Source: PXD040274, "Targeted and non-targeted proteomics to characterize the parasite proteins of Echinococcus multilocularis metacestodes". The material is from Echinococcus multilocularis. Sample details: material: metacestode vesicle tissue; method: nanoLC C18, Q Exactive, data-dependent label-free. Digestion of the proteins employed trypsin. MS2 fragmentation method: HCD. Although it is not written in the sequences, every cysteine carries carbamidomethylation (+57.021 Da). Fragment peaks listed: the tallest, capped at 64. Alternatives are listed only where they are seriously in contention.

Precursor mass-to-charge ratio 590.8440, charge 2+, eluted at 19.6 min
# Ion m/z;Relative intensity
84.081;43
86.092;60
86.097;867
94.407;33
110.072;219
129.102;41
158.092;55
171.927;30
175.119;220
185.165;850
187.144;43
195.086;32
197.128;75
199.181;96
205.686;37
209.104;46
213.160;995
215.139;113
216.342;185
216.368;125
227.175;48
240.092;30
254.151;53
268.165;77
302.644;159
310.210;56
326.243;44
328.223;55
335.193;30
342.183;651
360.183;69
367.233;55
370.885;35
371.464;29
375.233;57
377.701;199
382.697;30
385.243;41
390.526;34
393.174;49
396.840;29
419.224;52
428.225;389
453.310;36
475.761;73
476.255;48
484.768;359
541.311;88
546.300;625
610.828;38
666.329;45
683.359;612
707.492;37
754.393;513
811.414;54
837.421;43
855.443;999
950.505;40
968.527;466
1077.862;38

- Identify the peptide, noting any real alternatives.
  VLITAHGNSLR (near certain, 99%)

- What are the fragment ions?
  175.119 (y1); 375.233 (y3); 546.300 (y5); 683.359 (y6); 342.183 (y6++); 754.393 (y7); 377.701 (y7++); 855.443 (y8); 428.225 (y8++); 968.527 (y9); 484.768 (y9++); 541.311 (y10++); 213.160 (b2); 326.243 (b3); 158.092 (y1-NH3); 666.329 (y6-NH3); 419.224 (y8-H2O++); 475.761 (y9-H2O++); 476.255 (y9-NH3++); 185.165 (a2); 187.144 (IT-CO internal); 195.086 (HG internal); 197.128 (IT-H2O internal); 199.181 (LI-CO internal); 209.104 (AH internal); 215.139 (IT internal); 227.175 (LI internal); 310.210 (LIT-H2O internal); 328.223 (LIT internal); 86.097 (imm L/I); 110.072 (imm H)

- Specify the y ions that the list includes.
  y1, y3, y5, y6, y7, y8, y9 and y10.

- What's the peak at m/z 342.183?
  The ion y6++ gives the peak at m/z 342.183; it corresponds to the last 6 residues (HGNSLR), charge 2+.

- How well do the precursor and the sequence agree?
  m/z (calc) = 590.8435; error = +0.9 ppm.

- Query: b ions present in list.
  b2 and b3.